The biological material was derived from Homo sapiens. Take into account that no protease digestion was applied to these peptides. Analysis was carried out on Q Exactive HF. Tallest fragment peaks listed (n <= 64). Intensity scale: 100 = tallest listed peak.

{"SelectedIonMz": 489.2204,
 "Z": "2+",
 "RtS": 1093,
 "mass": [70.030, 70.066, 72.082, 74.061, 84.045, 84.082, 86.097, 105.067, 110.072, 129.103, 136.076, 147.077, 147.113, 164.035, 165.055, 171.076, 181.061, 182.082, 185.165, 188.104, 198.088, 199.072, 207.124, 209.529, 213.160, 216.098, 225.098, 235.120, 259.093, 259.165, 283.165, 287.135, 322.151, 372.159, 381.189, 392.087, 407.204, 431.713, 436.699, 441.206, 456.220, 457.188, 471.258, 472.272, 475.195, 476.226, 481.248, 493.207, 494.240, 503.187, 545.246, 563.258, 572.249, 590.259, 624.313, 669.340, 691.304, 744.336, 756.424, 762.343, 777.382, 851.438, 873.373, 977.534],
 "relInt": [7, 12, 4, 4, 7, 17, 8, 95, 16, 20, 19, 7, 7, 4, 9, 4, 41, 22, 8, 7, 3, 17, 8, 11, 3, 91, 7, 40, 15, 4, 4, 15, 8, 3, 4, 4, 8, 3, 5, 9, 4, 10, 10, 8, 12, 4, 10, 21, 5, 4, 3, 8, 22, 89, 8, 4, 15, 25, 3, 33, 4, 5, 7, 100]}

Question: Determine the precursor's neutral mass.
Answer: 976.426 Da, calculated as (m/z − 1.00728) × 2.

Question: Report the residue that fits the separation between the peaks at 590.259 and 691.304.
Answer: Delta = 101.045; match: threonine (T) (residue mass 101.048).

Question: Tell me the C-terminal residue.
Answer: Tyrosine, i.e. Y.

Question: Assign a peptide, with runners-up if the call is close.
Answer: SQATPHSSY
Match confidence: firm, 99%

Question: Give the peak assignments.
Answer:
m/z 70.066: imm. P
m/z 74.061: imm. T
m/z 84.045: imm. Q-NH3
m/z 110.072: imm. H
m/z 136.076: imm. Y
m/z 182.082: y(1)
m/z 188.104: a(2)
m/z 198.088: b(2)-H2O
m/z 199.072: b(2)-NH3
m/z 207.124: internal-PH-CO
m/z 216.098: b(2)
m/z 225.098: internal-HS
m/z 235.120: internal-PH
m/z 287.135: b(3)
m/z 322.151: internal-PHS
m/z 407.204: internal-ATPH
m/z 436.699: y(8)-H2O++
m/z 475.195: y(4)-H2O
m/z 493.207: y(4)
m/z 572.249: y(5)-H2O
m/z 590.259: y(5)
m/z 691.304: y(6)
m/z 744.336: y(7)-H2O
m/z 762.343: y(7)
m/z 873.373: y(8)-NH3

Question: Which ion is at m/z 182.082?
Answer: What appears at m/z 182.082 is y(1), namely the last residue (Y), charge 1+.